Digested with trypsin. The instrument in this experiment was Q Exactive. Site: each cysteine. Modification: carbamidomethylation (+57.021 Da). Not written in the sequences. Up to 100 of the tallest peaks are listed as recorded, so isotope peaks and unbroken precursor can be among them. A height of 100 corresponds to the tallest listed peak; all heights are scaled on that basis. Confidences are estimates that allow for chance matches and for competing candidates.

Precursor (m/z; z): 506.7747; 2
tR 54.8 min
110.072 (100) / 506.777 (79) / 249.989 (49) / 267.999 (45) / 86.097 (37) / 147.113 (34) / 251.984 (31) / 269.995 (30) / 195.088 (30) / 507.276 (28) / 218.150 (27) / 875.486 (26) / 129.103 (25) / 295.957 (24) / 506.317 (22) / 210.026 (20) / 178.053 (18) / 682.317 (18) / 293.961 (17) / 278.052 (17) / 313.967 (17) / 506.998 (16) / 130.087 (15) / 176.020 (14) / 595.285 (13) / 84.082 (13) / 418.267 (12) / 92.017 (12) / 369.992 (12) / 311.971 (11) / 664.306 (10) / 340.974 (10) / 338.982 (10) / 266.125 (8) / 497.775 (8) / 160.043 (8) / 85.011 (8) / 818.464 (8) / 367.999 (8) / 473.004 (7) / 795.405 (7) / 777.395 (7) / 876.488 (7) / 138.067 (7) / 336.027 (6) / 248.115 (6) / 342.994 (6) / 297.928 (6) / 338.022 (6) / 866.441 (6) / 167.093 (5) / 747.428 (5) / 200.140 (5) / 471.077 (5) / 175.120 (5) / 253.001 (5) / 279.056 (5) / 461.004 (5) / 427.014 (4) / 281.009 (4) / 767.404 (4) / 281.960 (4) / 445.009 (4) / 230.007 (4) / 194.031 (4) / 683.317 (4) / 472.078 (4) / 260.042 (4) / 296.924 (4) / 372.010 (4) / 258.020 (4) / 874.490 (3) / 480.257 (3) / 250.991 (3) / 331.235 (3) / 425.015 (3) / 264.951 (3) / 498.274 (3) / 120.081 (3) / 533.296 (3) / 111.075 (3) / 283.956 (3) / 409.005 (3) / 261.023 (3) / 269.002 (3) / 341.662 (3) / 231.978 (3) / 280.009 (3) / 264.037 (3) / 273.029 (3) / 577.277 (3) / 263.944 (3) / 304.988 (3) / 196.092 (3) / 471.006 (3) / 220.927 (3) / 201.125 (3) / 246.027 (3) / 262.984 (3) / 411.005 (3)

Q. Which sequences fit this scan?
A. HGATLDSLAK
Match confidence: very likely

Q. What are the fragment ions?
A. y1 = 147.113, y2 = 218.150, y3 = 331.235, y4 = 418.267, y5 = 533.296, y7 = 747.428, y8 = 818.464, y9 = 875.486, b2 = 195.088, b3 = 266.125, b5 = 480.257, b6 = 595.285, b7 = 682.317, b7(2+) = 341.662, b8 = 795.405, b9 = 866.441, y1-H2O = 129.103, y1-NH3 = 130.087, y2-H2O = 200.140, y2-NH3 = 201.125, b3-H2O = 248.115, b6-H2O = 577.277, b7-H2O = 664.306, b8-H2O = 777.395, a2 = 167.093, a8 = 767.404, parent-H2O(2+) = 497.775, parent(2+) = 506.777, immonium K-NH3 = 84.082, immonium L/I = 86.097, immonium H = 110.072, immonium H iso1 = 111.075, b2 iso1 = 196.092, parent-H2O(2+) iso1 = 498.274, parent(2+) iso1 = 507.276, b7 iso1 = 683.317, y9 iso1 = 876.488

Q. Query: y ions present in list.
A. y1, y2, y3, y4, y5, y7, y8 and y9.